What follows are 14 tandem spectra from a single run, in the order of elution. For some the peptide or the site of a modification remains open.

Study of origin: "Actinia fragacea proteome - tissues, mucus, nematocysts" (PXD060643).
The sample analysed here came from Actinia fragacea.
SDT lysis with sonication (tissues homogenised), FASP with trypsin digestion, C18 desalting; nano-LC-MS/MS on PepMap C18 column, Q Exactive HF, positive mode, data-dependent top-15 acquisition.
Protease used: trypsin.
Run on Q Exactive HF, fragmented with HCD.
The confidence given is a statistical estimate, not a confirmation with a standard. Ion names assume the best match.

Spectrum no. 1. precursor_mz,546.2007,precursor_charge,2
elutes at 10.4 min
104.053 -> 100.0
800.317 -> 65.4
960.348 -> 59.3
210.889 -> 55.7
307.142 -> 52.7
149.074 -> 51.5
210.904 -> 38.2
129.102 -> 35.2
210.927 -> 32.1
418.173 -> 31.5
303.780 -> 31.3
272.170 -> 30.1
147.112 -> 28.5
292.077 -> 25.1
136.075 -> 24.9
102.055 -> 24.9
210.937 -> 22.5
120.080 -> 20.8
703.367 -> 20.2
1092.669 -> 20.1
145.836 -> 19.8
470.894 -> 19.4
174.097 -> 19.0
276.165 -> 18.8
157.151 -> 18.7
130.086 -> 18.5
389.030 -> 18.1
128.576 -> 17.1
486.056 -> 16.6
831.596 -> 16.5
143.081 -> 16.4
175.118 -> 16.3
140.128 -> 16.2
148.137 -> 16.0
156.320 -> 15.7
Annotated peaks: imm(E) 102.055, imm(M) 104.053, y1-H2O 129.102, y1-NH3 130.086, imm(Y) 136.075, y1 147.112, b2 292.077, y2 307.142, y3-H2O 418.173, y6 800.317, y7 960.348
Proposed sequence: MC(+57.02)SNYEC(+57.02)K
Est. probability: 0.85
Lower-ranked matches: something else 0.15
Modifications: carbamidomethylation on C2 and carbamidomethylation on C7
Calculated monoisotopic mass: 1090.3882 Da
Precursor neutral mass: 1090.387 Da
Stretches of unproven order: S3-E6

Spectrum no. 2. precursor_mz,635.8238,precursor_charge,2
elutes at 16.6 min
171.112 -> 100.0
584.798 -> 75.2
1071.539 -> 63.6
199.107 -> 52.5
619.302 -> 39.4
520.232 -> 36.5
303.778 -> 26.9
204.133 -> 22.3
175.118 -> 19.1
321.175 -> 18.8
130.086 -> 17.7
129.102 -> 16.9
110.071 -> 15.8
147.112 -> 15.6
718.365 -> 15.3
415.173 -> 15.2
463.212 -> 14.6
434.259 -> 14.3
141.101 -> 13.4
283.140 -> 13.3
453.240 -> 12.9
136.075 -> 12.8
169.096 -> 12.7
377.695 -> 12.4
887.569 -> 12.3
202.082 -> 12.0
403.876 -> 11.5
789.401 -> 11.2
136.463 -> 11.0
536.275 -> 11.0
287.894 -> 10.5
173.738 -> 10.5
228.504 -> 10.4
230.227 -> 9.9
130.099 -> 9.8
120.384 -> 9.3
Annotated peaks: no ion series assigned
Proposed sequence: no peptide assigned
Precursor neutral mass: 1269.633 Da

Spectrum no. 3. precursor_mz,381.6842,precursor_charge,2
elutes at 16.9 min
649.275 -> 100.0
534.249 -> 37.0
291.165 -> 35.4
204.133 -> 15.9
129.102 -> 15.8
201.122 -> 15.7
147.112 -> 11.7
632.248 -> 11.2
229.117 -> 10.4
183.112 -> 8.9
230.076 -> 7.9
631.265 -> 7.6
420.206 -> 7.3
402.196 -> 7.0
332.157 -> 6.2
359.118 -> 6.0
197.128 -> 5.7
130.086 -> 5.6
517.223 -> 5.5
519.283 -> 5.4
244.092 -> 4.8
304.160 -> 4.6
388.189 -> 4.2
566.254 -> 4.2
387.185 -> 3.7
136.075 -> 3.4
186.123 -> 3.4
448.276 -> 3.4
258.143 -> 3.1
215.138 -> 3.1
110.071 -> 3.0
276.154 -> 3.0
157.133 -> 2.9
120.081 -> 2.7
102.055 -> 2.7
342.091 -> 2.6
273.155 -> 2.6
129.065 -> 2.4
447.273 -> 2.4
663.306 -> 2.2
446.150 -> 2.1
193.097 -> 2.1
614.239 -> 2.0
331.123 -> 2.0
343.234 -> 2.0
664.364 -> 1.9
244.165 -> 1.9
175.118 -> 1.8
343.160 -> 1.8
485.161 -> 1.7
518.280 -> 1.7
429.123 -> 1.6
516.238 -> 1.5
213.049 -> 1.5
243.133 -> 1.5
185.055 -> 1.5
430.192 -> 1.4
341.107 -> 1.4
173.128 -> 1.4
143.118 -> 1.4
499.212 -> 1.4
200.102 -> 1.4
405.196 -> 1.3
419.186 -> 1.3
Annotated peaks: y1-H2O 129.102, y1-NH3 130.086, y1 147.112, a2 201.122, b2 229.117, int. DN 230.076, b3 343.160, y4-H2O 402.196, y4 420.206, b4 430.192, y5-H2O 516.238, y5-NH3 517.223, y5 534.249, y6-H2O 631.265, y6-NH3 632.248, y6 649.275
Proposed sequence: LDNSDAK
Est. probability: 0.90
Lower-ranked matches: nothing close
Modifications: none
Calculated monoisotopic mass: 761.3555 Da
Protein: TNF receptor-associated factor 2-like (LOC116304828, A0A6P8IWZ7)
Location: 323-329
Precursor neutral mass: 761.354 Da
Stretches of unproven order: D5-A6

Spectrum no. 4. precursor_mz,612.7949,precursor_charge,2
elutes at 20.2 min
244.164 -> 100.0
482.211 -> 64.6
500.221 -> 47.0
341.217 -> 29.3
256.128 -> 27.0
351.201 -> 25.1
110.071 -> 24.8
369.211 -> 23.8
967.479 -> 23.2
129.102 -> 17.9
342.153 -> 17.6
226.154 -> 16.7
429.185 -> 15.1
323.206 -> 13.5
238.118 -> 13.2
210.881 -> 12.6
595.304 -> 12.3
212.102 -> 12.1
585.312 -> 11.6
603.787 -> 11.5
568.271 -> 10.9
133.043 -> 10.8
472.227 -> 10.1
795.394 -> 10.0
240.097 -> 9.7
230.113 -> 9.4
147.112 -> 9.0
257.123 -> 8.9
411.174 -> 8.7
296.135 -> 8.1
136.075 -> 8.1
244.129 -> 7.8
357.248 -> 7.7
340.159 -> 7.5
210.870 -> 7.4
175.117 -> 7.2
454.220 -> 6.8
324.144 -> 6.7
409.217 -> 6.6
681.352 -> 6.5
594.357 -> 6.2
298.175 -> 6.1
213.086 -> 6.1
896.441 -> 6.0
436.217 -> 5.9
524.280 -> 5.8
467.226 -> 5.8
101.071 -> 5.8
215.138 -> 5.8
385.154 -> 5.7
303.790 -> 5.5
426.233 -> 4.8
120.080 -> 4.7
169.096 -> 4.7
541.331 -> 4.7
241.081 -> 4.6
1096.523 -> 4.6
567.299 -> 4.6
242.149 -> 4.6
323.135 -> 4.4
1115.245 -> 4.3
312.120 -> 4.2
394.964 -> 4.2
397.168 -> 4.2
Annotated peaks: a1 101.071, imm(Y) 136.075, y1 175.117, a2 230.113, b2-H2O 240.097, b2-NH3 241.081, b3-NH3 312.120, y3 467.226, y4 568.271, precursor-H2O++ 603.787, y5 681.352, y6 795.394, y7 896.441, y8 967.479, y9 1096.523
Proposed sequence: QEATNLTYER
Est. probability: 0.99
Lower-ranked matches: nothing close
Modifications: none
Calculated monoisotopic mass: 1223.5782 Da
Protein: Uncharacterized protein LOC116298581 (LOC116298581, A0A6P8I6J4)
Location: 164-173
Precursor neutral mass: 1223.575 Da
Stretches of unproven order: Y8-E9

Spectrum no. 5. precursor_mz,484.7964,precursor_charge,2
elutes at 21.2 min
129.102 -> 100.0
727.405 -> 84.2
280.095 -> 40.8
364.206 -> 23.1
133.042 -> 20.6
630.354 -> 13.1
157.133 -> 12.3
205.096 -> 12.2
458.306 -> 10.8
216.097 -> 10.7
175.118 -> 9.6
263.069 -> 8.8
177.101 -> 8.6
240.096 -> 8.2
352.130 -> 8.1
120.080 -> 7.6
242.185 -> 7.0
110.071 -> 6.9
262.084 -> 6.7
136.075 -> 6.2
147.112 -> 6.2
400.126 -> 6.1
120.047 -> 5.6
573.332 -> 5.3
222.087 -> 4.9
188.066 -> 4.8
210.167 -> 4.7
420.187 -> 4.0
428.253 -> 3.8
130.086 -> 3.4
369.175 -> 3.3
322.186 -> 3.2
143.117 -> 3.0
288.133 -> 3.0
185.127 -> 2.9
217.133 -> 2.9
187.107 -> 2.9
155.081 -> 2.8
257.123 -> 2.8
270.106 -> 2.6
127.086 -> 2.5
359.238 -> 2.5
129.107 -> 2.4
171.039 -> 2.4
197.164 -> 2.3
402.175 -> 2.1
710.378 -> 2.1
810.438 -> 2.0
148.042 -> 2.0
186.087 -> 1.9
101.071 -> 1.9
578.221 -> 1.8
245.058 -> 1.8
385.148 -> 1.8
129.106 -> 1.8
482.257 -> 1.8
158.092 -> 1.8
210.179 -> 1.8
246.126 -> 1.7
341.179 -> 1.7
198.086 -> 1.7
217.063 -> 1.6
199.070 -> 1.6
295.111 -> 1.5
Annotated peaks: no ion series assigned
Proposed sequence: unassigned
Precursor neutral mass: 967.578 Da

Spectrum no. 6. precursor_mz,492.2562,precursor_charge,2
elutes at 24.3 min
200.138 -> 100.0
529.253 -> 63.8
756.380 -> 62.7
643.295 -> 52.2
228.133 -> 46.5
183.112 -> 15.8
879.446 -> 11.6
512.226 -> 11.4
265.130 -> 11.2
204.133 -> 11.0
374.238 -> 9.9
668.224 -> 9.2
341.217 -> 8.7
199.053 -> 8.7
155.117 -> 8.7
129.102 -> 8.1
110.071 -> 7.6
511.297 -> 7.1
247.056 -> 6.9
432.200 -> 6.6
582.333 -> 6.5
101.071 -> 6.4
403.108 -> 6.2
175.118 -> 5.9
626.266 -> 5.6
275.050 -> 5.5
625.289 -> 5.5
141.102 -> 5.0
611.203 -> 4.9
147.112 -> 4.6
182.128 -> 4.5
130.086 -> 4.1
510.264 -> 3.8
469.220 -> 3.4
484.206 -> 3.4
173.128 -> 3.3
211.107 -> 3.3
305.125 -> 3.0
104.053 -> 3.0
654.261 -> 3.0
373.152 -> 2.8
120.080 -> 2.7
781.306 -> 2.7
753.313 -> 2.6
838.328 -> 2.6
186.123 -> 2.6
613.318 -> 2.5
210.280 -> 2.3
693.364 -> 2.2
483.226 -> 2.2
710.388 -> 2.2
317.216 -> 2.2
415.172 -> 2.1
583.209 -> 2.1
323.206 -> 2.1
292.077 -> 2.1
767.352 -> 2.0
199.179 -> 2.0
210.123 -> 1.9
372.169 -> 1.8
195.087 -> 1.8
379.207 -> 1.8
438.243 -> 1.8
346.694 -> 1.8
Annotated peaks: no ion series assigned
Proposed sequence: unknown
Precursor neutral mass: 982.498 Da

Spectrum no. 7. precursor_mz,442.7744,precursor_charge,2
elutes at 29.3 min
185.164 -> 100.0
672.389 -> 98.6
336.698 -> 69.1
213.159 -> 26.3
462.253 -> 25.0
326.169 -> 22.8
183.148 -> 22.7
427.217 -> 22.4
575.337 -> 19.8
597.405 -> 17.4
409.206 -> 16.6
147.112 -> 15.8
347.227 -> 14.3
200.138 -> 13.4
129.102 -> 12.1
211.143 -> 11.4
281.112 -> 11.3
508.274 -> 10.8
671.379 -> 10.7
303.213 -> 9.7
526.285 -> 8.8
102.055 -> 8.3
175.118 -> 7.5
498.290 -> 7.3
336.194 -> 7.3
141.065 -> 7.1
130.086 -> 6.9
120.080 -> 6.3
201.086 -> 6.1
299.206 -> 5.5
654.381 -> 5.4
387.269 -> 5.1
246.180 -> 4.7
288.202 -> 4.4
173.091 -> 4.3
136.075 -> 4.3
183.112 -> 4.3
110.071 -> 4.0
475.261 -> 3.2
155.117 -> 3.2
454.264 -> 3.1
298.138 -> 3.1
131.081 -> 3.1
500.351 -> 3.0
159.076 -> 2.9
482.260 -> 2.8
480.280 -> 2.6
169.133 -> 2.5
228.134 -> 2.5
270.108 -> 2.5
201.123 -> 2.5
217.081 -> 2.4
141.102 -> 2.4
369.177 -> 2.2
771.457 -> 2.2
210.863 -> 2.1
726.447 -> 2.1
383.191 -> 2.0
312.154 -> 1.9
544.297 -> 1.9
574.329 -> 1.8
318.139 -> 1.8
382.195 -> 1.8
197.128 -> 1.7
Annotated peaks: y1-H2O 129.102, y1-NH3 130.086, y1 147.112, int. VP-CO 169.133, int. TV-H2O 183.112, int. PI-CO 183.148, a2 185.164, int. VP 197.128, int. TV 201.123, int. PI 211.143, b2 213.159, int. DT 217.081, y2 246.180, int. PID 326.169, y6++ 336.698, y3 347.227, int. PIDT 427.217, y4 462.253, int. PIDTV 526.285, y5 575.337, y6-H2O 654.381, y6 672.389, y7 771.457
Proposed sequence: IVPIDTVK
Est. probability: 0.99
Lower-ranked matches: nothing close
Modifications: none
Calculated monoisotopic mass: 883.5379 Da
Protein: Chloride intracellular channel exc-4-like (LOC116305270, A0A6P8IYY3)
Location: 46-53
Precursor neutral mass: 883.534 Da
Stretches of unproven order: none

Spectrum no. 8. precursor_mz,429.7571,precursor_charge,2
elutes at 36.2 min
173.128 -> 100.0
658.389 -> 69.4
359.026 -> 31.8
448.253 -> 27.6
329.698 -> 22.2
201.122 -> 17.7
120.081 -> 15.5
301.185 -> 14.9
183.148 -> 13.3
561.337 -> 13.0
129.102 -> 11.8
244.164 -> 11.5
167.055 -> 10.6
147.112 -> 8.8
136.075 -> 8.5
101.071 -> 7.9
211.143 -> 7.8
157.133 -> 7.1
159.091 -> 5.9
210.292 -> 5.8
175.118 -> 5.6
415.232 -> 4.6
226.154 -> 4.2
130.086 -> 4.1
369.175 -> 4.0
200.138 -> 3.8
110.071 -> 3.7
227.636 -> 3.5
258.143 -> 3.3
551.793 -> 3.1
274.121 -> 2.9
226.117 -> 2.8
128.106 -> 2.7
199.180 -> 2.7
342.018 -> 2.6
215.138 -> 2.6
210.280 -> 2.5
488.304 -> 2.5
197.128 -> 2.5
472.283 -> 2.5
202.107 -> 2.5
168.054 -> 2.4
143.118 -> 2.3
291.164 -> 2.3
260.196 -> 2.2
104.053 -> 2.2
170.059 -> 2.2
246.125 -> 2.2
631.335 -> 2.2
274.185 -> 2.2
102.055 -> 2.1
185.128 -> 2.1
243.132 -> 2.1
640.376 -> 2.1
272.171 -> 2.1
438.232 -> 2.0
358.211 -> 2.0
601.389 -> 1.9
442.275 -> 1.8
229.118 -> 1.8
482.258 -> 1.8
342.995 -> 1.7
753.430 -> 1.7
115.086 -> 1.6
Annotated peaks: imm(F) 120.081, y1-H2O 129.102, y1-NH3 130.086, y1 147.112, a2 173.128, int. PL-CO 183.148, int. VP 197.128, b2 201.122, int. PL 211.143, y2-H2O 226.154, y2 244.164, y3 301.185, y6++ 329.698, int. PLF 358.211, int. PLFG 415.232, y4 448.253, y5 561.337, y6 658.389
Proposed sequence: TVPLFGPK
Est. probability: 0.95
Lower-ranked matches: nothing close
Modifications: none
Calculated monoisotopic mass: 857.5011 Da
Protein: Calponin-1-like (LOC116302596, A0A6P8ILU0)
Location: 155-162
Precursor neutral mass: 857.500 Da
Stretches of unproven order: T1-V2

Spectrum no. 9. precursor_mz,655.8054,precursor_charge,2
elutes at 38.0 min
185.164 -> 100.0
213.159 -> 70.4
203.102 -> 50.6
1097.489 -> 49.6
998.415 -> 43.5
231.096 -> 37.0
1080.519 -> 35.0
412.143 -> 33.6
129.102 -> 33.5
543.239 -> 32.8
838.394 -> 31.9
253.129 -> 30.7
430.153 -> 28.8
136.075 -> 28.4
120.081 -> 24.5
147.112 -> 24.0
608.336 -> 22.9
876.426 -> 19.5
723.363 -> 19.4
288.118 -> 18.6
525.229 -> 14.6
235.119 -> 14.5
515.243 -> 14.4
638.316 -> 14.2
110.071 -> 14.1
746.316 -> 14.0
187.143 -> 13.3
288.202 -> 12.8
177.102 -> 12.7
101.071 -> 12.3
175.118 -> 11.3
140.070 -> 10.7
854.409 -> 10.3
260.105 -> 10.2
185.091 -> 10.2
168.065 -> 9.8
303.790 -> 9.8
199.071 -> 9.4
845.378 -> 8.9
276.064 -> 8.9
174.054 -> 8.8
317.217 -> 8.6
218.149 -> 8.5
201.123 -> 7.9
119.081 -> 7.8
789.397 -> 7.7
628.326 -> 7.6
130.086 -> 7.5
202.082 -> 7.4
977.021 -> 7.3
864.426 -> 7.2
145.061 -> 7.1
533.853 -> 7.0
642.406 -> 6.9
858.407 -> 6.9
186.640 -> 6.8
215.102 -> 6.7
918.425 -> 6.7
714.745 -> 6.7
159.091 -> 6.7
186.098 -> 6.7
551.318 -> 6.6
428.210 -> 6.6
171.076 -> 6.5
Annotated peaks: imm(F) 120.081, y1-H2O 129.102, y1-NH3 130.086, y1 147.112, y2-NH3 201.123, a2 203.102, y2 218.149, b2 231.096, b3 288.118, y3 317.217, y7 789.397, y8 876.426, y10 1080.519
Proposed sequence: TEGFSEDDLVAK
Est. probability: 0.95
Lower-ranked matches: nothing close
Modifications: none
Calculated monoisotopic mass: 1309.6038 Da
Protein: pyridoxal 5'-phosphate synthase (LOC116304490, A0A6P8IVC3)
Location: 16-27
Precursor neutral mass: 1309.596 Da
Stretches of unproven order: T1-E2, E6-L9

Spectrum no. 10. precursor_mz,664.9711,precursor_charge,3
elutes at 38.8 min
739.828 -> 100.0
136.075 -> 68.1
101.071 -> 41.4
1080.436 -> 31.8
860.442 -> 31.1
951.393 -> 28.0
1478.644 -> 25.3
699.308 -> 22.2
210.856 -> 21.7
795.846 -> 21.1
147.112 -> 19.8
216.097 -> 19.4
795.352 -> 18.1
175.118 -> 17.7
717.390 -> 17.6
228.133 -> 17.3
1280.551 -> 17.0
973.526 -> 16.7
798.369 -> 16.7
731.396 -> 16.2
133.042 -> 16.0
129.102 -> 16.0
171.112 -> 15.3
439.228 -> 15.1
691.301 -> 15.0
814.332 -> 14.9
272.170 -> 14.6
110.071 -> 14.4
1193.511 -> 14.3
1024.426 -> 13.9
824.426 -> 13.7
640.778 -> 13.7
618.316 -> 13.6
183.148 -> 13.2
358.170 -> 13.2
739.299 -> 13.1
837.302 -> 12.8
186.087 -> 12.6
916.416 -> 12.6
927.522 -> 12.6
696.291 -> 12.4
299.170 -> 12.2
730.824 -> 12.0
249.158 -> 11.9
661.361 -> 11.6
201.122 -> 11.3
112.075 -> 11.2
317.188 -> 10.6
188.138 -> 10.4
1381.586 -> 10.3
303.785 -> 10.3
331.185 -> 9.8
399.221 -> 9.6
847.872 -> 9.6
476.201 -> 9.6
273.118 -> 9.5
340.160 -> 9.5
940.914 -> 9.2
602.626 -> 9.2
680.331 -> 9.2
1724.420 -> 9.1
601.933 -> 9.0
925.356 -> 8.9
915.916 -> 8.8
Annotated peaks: no ion series assigned
Proposed sequence: no reliable match
Precursor neutral mass: 1991.891 Da

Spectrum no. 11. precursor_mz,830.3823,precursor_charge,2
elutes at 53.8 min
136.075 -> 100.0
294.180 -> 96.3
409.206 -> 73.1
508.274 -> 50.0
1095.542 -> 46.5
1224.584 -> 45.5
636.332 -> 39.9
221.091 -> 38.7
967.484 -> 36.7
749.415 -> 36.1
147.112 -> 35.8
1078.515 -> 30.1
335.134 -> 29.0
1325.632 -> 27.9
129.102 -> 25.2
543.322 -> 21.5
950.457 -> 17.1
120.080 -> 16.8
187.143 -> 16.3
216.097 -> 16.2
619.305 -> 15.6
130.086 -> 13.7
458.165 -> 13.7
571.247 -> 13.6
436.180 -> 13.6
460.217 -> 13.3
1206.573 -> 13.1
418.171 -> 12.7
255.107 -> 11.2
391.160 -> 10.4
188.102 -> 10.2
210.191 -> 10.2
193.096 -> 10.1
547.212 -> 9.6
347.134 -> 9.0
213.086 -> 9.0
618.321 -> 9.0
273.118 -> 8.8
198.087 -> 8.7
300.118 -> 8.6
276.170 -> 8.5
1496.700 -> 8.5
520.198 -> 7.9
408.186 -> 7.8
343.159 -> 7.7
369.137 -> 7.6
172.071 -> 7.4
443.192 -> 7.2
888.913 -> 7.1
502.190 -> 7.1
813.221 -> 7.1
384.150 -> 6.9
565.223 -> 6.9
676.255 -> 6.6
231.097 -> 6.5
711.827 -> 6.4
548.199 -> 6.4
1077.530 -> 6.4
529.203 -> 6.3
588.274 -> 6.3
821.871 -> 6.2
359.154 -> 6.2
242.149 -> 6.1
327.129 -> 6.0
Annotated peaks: no ion series assigned
Proposed sequence: unknown
Precursor neutral mass: 1658.750 Da

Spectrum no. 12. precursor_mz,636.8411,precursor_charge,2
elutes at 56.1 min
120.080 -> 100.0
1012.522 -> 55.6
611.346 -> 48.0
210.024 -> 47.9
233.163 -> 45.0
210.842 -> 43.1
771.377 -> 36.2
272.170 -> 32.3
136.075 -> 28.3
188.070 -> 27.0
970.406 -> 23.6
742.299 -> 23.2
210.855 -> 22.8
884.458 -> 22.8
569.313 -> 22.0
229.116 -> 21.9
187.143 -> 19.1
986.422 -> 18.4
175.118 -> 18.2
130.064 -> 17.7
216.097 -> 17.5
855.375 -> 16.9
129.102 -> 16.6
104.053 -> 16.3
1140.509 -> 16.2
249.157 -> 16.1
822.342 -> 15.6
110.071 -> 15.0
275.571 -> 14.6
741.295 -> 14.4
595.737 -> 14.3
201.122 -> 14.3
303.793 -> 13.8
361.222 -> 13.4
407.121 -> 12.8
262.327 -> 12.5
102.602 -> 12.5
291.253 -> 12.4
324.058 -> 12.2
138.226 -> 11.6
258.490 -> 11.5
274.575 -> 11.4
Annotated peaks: imm(F) 120.080, y1 175.118, a2 233.163, y2 272.170, y5 611.346, y6 771.377, y7 884.458, y9 1012.522
Proposed sequence: LFGALC(+57.02)PLEPR
Est. probability: 0.90
Lower-ranked matches: nothing close
Modifications: carbamidomethylation on C6
Calculated monoisotopic mass: 1271.6696 Da
Protein: AP-3 complex subunit delta (LOC116301682, A0A6P8IID1)
Location: 232-242
Precursor neutral mass: 1271.668 Da
Stretches of unproven order: L1-F2, G3-A4, P7-E9

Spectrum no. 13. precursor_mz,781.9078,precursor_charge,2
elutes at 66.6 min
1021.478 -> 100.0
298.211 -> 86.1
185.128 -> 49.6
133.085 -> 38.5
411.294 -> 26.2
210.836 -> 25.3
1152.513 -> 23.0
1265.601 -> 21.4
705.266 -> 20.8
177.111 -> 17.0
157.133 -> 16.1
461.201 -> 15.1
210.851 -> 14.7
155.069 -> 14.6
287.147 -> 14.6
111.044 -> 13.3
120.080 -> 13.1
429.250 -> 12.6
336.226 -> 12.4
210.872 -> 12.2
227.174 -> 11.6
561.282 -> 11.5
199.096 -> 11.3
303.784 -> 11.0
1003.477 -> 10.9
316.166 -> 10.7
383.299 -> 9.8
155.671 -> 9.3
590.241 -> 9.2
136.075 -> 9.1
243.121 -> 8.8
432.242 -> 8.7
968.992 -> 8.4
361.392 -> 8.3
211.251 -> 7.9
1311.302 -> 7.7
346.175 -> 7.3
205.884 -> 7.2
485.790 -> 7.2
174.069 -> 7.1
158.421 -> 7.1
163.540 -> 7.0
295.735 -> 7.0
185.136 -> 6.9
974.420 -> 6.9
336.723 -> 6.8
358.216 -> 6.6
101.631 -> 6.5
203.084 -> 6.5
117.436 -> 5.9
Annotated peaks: no ion series assigned
Proposed sequence: no reliable match
Precursor neutral mass: 1561.801 Da

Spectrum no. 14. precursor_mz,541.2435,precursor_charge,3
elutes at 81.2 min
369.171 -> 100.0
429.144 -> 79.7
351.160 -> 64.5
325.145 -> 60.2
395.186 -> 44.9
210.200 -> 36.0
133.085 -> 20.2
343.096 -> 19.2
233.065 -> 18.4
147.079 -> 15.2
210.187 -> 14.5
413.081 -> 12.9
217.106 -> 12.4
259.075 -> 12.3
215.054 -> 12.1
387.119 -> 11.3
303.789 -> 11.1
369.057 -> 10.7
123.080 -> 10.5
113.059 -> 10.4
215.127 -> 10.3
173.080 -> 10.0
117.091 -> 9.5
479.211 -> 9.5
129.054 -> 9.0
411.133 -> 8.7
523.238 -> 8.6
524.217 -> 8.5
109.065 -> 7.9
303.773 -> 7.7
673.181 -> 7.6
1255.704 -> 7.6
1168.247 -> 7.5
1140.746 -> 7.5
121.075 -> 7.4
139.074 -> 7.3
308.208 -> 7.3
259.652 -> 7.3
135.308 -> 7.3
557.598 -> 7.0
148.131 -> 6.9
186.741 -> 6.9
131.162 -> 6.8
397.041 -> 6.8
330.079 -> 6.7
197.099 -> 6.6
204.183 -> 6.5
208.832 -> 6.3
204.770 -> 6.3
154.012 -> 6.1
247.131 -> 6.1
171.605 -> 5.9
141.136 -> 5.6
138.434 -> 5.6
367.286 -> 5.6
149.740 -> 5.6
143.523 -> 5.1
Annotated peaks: no ion series assigned
Proposed sequence: unknown
Precursor neutral mass: 1620.709 Da